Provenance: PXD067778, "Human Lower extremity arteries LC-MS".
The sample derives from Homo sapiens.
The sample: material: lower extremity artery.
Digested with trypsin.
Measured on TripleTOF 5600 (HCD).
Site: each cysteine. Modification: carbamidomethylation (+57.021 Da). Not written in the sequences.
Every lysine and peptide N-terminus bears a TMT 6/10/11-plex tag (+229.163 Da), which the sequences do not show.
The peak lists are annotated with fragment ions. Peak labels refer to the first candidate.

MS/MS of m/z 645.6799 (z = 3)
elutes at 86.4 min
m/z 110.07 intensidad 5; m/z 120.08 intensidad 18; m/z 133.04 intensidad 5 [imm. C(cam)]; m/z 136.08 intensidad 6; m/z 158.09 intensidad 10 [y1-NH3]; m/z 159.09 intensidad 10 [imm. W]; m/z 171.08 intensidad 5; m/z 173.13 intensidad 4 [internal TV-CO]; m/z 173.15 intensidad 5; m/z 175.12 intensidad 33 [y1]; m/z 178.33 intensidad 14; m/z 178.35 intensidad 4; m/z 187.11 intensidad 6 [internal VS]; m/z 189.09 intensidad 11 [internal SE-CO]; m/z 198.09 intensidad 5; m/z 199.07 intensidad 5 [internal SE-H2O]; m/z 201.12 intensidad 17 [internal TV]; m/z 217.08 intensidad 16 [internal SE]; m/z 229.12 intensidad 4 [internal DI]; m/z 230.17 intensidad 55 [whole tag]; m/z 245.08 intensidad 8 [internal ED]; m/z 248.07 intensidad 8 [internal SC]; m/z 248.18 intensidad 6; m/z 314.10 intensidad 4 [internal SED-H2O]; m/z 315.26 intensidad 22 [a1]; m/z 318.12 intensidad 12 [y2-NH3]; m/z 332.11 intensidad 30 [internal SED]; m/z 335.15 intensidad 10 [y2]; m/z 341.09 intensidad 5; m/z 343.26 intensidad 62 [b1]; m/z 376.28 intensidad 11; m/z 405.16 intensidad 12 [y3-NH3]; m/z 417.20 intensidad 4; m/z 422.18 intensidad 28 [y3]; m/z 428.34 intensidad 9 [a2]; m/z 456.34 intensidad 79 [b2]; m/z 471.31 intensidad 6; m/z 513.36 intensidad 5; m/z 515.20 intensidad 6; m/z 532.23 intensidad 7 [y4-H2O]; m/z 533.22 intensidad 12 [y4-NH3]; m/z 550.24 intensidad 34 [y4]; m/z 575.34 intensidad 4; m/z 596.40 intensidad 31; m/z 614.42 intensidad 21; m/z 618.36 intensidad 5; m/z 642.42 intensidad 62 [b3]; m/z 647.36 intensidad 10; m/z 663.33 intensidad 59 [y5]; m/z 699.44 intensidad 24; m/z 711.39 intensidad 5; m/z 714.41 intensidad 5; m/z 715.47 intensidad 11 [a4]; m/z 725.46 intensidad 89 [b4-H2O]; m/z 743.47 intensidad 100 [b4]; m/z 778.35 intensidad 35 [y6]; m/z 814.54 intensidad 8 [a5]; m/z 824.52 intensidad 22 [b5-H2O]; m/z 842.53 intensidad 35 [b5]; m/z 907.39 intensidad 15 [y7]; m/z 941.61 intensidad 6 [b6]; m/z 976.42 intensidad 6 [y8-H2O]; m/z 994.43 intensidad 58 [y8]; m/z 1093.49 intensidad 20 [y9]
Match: LLWTVVSEDIQSCR
Match probability: 99%
Modified residues: only the fixed ones; Precursor error: +2.3 ppm; Share of listed intensity explained: 83%; Cleavages seen: 13 of 13; Protein's organism: Homo sapiens; Precursor neutral mass: 1934.018 Da